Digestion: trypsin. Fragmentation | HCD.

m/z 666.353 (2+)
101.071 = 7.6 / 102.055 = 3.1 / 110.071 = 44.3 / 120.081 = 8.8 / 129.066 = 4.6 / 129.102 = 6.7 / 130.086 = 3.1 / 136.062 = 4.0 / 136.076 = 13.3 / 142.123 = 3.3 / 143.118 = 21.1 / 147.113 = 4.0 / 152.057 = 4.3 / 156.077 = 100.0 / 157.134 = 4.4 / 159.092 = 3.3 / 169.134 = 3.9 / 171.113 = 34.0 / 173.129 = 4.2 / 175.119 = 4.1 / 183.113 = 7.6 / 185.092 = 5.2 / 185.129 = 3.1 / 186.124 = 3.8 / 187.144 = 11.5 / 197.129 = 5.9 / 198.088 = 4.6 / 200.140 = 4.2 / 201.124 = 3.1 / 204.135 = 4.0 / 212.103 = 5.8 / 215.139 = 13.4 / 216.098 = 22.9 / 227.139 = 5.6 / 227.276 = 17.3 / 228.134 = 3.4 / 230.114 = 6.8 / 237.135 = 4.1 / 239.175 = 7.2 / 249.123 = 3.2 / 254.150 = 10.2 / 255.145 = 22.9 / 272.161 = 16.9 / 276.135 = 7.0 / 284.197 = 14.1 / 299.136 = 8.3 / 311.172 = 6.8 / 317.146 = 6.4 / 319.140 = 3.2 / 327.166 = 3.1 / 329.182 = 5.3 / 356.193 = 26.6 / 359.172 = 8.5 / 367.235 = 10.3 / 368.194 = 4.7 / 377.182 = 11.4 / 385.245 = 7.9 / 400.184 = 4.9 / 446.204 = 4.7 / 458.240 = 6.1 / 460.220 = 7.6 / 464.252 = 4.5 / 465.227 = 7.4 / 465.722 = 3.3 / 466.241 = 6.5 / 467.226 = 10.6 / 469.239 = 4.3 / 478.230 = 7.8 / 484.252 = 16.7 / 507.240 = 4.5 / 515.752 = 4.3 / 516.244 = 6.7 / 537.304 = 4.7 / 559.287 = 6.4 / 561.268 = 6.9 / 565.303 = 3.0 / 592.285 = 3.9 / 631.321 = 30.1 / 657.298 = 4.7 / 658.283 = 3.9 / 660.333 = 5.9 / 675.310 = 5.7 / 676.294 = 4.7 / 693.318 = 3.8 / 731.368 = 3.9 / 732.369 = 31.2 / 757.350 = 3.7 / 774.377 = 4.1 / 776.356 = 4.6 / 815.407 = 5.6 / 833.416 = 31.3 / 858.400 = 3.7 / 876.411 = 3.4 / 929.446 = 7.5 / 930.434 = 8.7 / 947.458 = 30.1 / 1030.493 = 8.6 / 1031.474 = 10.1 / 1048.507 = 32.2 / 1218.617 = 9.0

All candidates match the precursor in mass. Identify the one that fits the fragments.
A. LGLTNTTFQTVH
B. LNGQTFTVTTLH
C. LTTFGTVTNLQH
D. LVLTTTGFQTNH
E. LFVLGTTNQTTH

The answer is LGLTNTTFQTVH, option A. For the b and y ions, the match counts are 13 for A, 3 for B, 5 for C, 2 for D and 2 for E.

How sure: confident, 99%
Annotated peaks: 101.071 Imm-Q, 110.071 Imm-H, 120.081 Imm-F, 143.118 a2, 156.077 y1, 171.113 b2, 173.129 internal TV-CO, 183.113 internal TV-H2O, 187.144 internal LT-CO, 197.129 internal LT-H2O, 198.088 internal TN-H2O, 201.124 internal TV, 212.103 internal QT-H2O, 215.139 internal LT, 216.098 internal TN, 230.114 internal QT, 237.135 y2-H2O, 249.123 internal TF, 254.150 internal GLT-H2O, 255.145 y2, 272.161 internal GLT, 276.135 internal FQ, 284.197 b3, 299.136 internal TNT-H2O, 311.172 internal LTN-H2O, 317.146 internal TNT, 329.182 internal LTN, 356.193 y3, 359.172 internal TFQ-H2O, 367.235 b4-H2O, 377.182 internal TFQ, 385.245 b4, 465.227 y8-H2O++, 465.722 y8-NH3++, 466.241 y4-H2O, 467.226 y4-NH3, 478.230 internal TTFQ, 484.252 y4, 515.752 y9-H2O++, 516.244 y9-NH3++, 631.321 y5, 732.369 y6, 815.407 y7-H2O, 833.416 y7, 929.446 y8-H2O, 930.434 y8-NH3, 947.458 y8, 1030.493 y9-H2O, 1031.474 y9-NH3, 1048.507 y9, 1218.617 y11